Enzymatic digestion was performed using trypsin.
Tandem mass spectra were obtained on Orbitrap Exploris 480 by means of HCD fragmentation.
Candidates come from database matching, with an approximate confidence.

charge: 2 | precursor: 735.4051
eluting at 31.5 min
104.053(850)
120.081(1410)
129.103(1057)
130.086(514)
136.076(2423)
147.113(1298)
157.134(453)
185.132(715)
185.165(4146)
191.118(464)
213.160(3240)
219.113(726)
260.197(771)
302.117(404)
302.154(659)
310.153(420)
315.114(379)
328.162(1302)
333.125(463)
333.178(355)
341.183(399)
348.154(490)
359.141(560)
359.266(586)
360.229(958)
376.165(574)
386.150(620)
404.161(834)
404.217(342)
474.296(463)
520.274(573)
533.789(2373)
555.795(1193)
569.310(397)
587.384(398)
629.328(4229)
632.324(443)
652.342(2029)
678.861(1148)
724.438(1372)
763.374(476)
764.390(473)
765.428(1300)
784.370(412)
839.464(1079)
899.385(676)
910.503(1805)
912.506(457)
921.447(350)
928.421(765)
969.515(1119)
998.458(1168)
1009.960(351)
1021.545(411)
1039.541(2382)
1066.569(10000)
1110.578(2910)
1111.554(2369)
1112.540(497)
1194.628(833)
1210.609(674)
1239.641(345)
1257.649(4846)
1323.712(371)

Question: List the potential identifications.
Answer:
#1 IVFAEADHLDVLK [near certain]

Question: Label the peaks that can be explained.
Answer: F immonium (120.081), y1-H2O (129.103), y1-NH3 (130.086), y1 (147.113), a2 (185.165), internal FA-CO (191.118), b2 (213.160), internal FA (219.113), y2 (260.197), internal FAE (348.154), y3 (359.266), b3 (360.229), y4 (474.296), y9(2+) (520.274), y10(2+) (555.795), y5 (587.384), y11(2+) (629.328), y12(2+) (678.861), y6 (724.438), y7 (839.464), y8 (910.503), y9-H2O (1021.545), y9 (1039.541), y10 (1110.578), b10 (1111.554), b11 (1210.609), y11-H2O (1239.641), y11 (1257.649), b12 (1323.712)

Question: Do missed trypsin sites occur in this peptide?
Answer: None present.

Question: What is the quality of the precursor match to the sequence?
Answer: The calculated m/z is 735.4036, so the error is +2.1 ppm.

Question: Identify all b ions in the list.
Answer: b2, b3, b10, b11 and b12.